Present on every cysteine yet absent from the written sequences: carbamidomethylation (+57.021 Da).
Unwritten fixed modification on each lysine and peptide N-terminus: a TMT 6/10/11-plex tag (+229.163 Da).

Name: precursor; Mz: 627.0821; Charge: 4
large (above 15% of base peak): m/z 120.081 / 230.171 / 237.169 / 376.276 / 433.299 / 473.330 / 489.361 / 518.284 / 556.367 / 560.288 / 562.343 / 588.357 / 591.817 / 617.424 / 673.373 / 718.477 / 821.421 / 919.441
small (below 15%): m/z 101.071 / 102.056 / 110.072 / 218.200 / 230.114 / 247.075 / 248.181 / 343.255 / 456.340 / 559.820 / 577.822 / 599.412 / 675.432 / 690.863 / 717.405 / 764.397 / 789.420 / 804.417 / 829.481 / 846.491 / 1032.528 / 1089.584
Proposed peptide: GEM[Oxidation]DKFPTFNFEDPK - 99%
Mass error: +5.1 ppm
Matched intensity: 51%
Backbone bonds with an ion: 9 of 14
Organism: Rattus norvegicus
Neutral mass: 2504.299 Da
Peak identities: 102.056 E immonium, 120.081 F immonium, 230.171 whole tag, 237.169 y2++, 376.276 y1+, 473.330 y2+, 518.284 b5++, 588.357 y3+, 591.817 b6++, 690.863 b8++, 717.405 y4+, 764.397 b9++, 821.421 b10++

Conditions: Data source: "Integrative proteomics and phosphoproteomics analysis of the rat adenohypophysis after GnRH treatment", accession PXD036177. The sample originates from Rattus norvegicus. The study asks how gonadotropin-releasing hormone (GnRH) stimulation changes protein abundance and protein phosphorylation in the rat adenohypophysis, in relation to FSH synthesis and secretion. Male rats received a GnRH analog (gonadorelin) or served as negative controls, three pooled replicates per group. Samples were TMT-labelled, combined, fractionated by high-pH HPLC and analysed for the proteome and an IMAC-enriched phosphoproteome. Sample details: material: adenohypophysis; multiplexed conditions: negative control and GnRH (gonadorelin) treated. Proteolytic enzyme: trypsin. Note that the data were acquired on Q Exactive HF with HCD fragmentation.